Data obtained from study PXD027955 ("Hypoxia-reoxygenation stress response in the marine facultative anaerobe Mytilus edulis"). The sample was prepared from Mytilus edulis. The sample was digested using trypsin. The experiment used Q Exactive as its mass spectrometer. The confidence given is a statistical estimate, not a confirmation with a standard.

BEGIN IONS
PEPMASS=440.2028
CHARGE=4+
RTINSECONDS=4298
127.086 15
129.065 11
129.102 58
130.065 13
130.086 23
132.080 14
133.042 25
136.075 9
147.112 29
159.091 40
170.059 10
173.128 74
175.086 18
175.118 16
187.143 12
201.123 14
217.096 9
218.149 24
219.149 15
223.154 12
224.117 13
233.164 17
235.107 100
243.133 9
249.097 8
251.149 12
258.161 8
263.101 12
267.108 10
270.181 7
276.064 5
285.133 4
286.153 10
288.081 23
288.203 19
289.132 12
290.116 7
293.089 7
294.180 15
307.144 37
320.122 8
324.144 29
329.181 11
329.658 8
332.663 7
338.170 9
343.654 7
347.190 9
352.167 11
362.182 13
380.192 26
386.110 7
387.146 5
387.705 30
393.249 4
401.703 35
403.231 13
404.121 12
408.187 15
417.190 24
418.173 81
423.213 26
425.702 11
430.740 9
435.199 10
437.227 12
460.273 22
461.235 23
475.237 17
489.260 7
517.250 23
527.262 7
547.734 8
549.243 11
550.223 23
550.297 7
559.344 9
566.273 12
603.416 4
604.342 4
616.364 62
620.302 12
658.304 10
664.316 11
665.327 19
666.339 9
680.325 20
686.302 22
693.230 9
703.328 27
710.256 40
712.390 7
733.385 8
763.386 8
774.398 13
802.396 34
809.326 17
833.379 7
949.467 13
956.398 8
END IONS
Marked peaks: y(1) +K (147.112) | y(2) +C[+57.0215] (307.144) | y(3) +Q (435.199) | y(4) +D (550.223) | y(5) +C[+57.0215] (710.256) | y(6) +V (809.326) | y(7) +F (956.398) | b(2) +VW (286.153) | b(3) +H (423.213) | b(6) +IEH (802.396) | b(6)(2+) (401.703) | b(7) +F (949.467) | b(7)(2+) (475.237) | y(1)-H2O (129.102) | y(1)-NH3 (130.086) | y(2)-H2O (289.132) | y(2)-NH3 (290.116) | y(3)-H2O (417.190) | y(3)-NH3 (418.173) | y(4)-NH3(2+) (267.108) | y(5)-NH3 (693.230) | a(2) (258.161) | a(6) (774.398) | internal HIE-H2O (362.182) | internal HIE (380.192) | internal C[+57.0215]DQ (404.121) | internal WHI (437.227) | internal HIEH (517.250) | internal IEHF (527.262) | internal WHIE (566.273) | imm. C(cam) (133.042) | imm. W (159.091)
Top hit: VWHIEHFVC[+57.0215]DQC[+57.0215]K
Confidence in the match: 0.99
Mods: carbamidomethylation on C9 and carbamidomethylation on C12
Calculated monoisotopic mass: 1756.7814 Da
Precursor error: +0.4 ppm
Share of listed intensity explained: 41%
Bond coverage: 9 of 12
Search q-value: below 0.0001
Protein: PXN (MEDL_15330, A0A8S3R120)
Species: Mytilus edulis
Precursor neutral mass: 1756.782 Da
Residues whose order the peaks leave open: V1-W2, I4-H6